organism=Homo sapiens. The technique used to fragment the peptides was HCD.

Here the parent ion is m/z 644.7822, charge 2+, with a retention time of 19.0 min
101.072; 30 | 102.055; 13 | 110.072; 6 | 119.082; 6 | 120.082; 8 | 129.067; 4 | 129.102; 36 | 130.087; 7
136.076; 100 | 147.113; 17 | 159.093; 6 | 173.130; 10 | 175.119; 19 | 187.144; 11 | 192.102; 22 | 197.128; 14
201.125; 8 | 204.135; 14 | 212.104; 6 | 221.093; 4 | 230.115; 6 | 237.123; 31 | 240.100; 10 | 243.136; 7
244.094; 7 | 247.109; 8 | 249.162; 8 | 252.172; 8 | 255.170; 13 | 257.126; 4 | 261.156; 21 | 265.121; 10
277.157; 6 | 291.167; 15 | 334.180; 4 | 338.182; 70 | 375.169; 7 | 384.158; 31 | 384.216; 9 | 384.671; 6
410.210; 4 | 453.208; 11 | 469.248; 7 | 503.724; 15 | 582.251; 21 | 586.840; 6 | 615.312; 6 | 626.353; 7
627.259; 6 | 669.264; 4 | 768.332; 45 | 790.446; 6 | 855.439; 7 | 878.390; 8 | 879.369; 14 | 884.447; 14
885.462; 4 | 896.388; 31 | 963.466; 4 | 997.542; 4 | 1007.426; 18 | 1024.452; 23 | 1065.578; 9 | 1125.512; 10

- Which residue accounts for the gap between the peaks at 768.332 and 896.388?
  Gap of 128.056 observed, consistent with residue mass 128.059 for glutamine (Q).

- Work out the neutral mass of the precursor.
  Result 1287.550 Da; calc: (m/z − 1.00728) × 2.

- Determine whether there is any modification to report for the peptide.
  No reportable modification.

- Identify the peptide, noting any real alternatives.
  YTQQWEDYR (confidence 0.99)

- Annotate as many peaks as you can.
  175.12  y1
338.18  y2
453.21  y3
582.25  y4
768.33  y5
384.67  y5^2+
896.39  y6
1024.45  y7
1125.51  y8
265.12  b2
878.39  y6-H2O
879.37  y6-NH3
1007.43  y7-NH3
503.72  y7-H2O^2+
247.11  b2-H2O
375.17  b3-H2O
237.12  a2
212.10  internal-TQ-H2O
230.12  internal-TQ
257.13  internal-QQ
101.07  immonium Q
102.06  immonium E
136.08  immonium Y
159.09  immonium W